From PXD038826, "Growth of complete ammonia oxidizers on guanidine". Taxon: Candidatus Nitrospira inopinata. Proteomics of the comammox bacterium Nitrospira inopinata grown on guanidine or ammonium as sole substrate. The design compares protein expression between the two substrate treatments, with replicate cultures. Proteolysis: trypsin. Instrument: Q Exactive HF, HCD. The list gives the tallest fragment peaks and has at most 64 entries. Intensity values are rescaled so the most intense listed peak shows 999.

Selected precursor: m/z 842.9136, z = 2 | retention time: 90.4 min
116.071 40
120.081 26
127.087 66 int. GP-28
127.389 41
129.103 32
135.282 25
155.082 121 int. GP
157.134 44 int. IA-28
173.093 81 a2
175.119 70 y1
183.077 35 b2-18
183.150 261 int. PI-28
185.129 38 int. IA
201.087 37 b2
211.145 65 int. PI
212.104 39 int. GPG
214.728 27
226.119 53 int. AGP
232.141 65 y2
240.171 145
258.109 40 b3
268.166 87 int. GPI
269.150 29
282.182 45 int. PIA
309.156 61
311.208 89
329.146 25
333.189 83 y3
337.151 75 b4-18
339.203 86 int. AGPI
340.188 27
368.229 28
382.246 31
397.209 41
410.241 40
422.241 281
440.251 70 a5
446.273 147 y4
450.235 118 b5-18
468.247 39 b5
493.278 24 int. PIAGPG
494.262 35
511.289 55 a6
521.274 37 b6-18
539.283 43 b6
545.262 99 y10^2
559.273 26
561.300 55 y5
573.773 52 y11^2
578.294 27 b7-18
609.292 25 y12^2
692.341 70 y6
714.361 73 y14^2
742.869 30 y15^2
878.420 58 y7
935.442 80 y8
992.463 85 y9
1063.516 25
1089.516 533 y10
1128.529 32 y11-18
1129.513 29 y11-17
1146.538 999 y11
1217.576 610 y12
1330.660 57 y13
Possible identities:
  EAGPIAGPGGWMDITGR 0.99
PTMs: none
Molecular formula: C73H113N21O23S
Error: +5.2 ppm
Backbone bonds with an ion: 15 of 16
Protein: Ammonia monooxygenase, subunit B (amoB, A0A0S4KWM9)
Position in protein: 147-163
Protein's organism: Candidatus Nitrospira
Neutral mass: 1683.813 Da